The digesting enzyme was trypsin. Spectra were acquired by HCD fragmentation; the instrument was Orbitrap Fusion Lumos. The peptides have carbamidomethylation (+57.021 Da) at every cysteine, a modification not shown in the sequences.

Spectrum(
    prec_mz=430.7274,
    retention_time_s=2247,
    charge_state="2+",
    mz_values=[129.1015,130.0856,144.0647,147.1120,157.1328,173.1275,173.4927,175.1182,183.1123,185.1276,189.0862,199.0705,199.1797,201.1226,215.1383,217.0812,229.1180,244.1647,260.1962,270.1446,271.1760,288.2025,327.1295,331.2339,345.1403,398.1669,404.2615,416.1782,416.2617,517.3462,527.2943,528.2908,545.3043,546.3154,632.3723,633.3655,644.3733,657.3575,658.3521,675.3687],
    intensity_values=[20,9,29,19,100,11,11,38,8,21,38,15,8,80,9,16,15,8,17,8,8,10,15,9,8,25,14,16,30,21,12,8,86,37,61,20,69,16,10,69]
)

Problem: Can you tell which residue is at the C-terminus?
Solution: Arginine, i.e. R.

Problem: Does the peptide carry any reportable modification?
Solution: No modifications to list.

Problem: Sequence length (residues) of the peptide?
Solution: It has 7 residues.

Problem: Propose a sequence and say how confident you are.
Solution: DTVEQLR (prob. 99%)

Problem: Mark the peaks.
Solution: 175.1182 -> y1+, 189.0862 -> a2+, 199.0705 -> b2-H2O+, 217.0812 -> b2+, 271.1760 -> y2-NH3+, 288.2025 -> y2+, 416.2617 -> y3+, 527.2943 -> y4-H2O+, 545.3043 -> y4+, 644.3733 -> y5+

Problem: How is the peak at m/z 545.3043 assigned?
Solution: The ion y4+ accounts for m/z 545.3043: the last 4 residues (EQLR), charge 1+.

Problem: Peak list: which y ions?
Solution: y1, y2, y3, y4 and y5.